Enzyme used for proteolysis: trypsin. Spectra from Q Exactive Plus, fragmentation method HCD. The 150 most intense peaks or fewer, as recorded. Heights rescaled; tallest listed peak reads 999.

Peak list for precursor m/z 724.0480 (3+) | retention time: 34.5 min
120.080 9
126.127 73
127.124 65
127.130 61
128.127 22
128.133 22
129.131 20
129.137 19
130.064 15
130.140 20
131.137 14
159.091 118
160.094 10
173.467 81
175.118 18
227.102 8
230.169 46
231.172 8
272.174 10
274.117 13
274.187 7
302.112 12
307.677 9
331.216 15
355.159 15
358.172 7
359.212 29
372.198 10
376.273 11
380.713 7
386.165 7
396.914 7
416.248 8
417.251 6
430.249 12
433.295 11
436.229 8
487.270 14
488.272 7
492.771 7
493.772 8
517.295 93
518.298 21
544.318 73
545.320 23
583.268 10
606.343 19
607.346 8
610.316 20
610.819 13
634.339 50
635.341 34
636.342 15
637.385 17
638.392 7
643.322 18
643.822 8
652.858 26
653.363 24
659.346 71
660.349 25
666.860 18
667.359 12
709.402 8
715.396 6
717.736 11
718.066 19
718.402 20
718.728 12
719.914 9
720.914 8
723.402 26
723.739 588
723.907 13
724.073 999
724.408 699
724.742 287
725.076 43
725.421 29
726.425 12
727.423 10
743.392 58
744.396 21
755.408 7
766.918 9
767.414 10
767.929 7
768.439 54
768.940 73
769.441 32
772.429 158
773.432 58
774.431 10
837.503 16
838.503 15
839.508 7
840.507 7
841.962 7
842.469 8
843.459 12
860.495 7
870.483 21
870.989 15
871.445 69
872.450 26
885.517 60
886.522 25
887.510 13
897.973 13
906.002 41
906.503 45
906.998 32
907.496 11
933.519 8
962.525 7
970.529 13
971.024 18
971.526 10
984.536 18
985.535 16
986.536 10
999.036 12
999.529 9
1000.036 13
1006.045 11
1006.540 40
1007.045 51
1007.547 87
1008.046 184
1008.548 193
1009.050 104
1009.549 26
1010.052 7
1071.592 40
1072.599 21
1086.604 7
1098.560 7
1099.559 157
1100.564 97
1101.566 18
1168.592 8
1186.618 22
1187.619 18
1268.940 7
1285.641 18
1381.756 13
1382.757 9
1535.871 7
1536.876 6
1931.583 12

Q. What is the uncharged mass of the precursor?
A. 2169.122 Da = 3 × (m/z − 1.00728).

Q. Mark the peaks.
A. y1 +R 175.118, y2 +V 274.187, y5 +GNV 544.318, y6 +D 659.346, y7 +I 772.429, y8 +I 885.517, y9 +W 1071.592, y10 +D 1186.618, b1 +[TMT6plex]-W 416.248, b2 +T 517.295, b4 +PE 743.392, b5 +Q 871.445, b6 +L 984.536, b7 +D 1099.559, b8 +W 1285.641, y7-NH3 755.408, a4 715.396, a5 843.459, internal-PE 227.102, internal-DW-CO 274.117, internal-DW 302.112, internal-PEQ 355.159, internal-DGNV 386.165, internal-PEQLD 583.268, W immonium 159.091, whole tag 230.169, reporter ion 126.127, reporter ion 127.124, reporter ion 127.130, reporter ion 128.127, reporter ion 128.133, reporter ion 129.131, reporter ion 129.137, reporter ion 130.140, reporter ion 131.137, W immonium M+1 160.094, whole tag M+1 231.172, b2 M+1 518.298, y5 M+1 545.320, y6 M+1 660.349, b4 M+1 744.396, y7 M+1 773.432, y7 M+2 774.431, b5 M+1 872.450, y8 M+1 886.522, b6 M+1 985.535, b6 M+2 986.536, y9 M+1 1072.599, b7 M+1 1100.564, b7 M+2 1101.566, y10 M+1 1187.619

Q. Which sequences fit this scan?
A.
1) [TMT6plex]-WTPEQLDWIIDGNVVR	90%

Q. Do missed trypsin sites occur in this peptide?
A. The peptide contains none.

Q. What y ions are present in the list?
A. y1, y2, y5, y6, y7, y8, y9 and y10.